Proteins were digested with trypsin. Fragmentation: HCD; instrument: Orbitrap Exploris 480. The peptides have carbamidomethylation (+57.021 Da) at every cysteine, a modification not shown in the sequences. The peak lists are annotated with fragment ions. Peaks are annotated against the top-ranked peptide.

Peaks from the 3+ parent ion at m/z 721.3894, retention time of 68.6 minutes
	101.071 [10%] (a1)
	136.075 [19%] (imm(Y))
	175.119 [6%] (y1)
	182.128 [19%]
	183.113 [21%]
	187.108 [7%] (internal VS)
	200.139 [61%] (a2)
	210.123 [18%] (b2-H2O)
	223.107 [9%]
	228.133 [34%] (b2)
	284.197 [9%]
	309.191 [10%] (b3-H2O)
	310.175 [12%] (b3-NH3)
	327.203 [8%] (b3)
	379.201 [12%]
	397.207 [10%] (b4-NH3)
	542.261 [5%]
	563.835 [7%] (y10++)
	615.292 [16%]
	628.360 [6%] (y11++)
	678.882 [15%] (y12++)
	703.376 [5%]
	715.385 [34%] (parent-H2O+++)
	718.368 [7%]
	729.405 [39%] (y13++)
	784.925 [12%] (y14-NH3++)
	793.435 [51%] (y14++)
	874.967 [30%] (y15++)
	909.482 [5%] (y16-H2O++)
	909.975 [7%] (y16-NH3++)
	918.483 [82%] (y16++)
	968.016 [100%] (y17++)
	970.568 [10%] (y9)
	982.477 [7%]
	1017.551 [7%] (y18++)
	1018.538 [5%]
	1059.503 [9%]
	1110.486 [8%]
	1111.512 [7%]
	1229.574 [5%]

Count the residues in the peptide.
Residue count: 19.

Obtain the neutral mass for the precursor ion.
2161.146 Da, from (m/z − 1.00728) × 3.

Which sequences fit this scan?
QVVSYQTTERPGTIIVNTR (prob. 99%)

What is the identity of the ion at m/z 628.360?
The peak at m/z 628.360 is the ion y11++, which here means the last 11 residues (ERPGTIIVNTR), charge 2+.

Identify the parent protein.
L,D-TPase catalytic domain-containing protein (RL0055, Q1MNA9, Rhizobium johnstonii), residues 74 to 92; the same sequence is also encoded elsewhere (other genes: 6).

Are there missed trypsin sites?
None were missed.

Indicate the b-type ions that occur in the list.
b2 and b3.